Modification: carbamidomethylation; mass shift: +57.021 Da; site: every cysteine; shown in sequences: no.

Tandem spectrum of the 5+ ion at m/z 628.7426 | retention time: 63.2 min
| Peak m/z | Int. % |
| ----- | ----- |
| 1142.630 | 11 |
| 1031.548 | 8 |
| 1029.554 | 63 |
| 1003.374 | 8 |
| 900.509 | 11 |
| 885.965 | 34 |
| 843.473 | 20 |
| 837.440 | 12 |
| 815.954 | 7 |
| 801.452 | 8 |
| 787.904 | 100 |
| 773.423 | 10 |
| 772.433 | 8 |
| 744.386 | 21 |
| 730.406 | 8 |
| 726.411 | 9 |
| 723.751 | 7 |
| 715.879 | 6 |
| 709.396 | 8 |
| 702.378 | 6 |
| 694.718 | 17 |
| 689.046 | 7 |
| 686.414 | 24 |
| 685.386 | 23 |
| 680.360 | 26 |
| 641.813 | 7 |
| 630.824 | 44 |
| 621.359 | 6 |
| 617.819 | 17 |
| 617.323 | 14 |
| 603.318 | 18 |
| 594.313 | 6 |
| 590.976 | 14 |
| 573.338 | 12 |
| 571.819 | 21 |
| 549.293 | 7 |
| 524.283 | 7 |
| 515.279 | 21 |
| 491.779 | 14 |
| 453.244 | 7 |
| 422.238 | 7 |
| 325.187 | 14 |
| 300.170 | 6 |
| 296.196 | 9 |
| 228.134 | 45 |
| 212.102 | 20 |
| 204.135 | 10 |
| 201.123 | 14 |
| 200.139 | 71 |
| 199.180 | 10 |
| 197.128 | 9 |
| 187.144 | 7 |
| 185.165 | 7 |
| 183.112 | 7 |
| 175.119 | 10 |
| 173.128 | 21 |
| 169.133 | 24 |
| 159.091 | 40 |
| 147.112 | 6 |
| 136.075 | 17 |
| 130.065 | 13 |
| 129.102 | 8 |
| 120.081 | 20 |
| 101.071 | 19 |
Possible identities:
  LIRPEYAWIVQPVSGAVYDRPGASPKRN	99%
Molecular formula: C143H223N41O39; Monoisotopic mass: 3138.6727 Da; Source protein: Nuclear pore complex protein Nup160 (NUP160, Q12769); Position in protein: 1134-1161; Species: Homo sapiens; Observed mass: 3138.677 Da
Interpreted peaks:
101.071 → Imm-Q
136.075 → Imm-Y
159.091 → Imm-W
169.133 → int(PV-CO)
197.128 → int(PV)
199.180 → a2
200.139 → int(VQ-CO)
228.134 → int(VQ)
300.170 → int(WI)
325.187 → int(VQP)
422.238 → b7++
491.779 → y9++
515.279 → b8++
549.293 → y10++
571.819 → b9++
590.976 → y17+++
621.359 → b10++
630.824 → y11++
680.360 → y12++
685.386 → b11++
715.879 → y13++
744.386 → y14++
772.433 → b6
787.904 → y15++
837.440 → y16++
843.473 → b7
885.965 → y17++
1029.554 → b8
1142.630 → b9

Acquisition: Sample: Homo sapiens. Experimental condition: extract: K-GG peptide immunoprecipitation; dose: 5 mg protein input. The fragments were produced by HCD.